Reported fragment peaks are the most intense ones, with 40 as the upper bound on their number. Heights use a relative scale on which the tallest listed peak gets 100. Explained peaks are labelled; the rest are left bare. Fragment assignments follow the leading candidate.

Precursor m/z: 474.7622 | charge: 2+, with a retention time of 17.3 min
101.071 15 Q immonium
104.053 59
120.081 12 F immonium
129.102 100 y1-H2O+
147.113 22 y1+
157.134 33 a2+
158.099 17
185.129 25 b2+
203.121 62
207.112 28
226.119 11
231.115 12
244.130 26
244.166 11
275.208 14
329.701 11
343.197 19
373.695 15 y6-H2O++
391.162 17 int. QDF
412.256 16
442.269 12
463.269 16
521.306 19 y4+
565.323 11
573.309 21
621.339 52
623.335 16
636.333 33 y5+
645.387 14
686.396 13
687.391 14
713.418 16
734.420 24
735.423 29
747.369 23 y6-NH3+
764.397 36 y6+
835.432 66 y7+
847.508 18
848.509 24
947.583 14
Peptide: IAQDFQVK
How sure: 99%
Competing matches: none close
Mods: none
Molecular formula: C43H69N11O13
Error: +2.3 ppm
Bond coverage: 5 of 7
Species: Akkermansia muciniphila
Order not shown by the fragments: F5-V7
Apparently also in the isolation window: MVDKVILGTGMKK, charge 3, m/z 473.94; its peaks: 231.115 b2+, 275.208 y2+, 463.269 y4+, 573.309 b5+, 621.339 y6+, 686.396 b6+, 734.420 y7+, 847.508 y8+

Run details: Origin (species): Akkermansia muciniphila ATCC BAA-835. Proteins were cut into peptides with trypsin. The measurements used Orbitrap Exploris 480 as the mass spectrometer and HCD for fragmentation.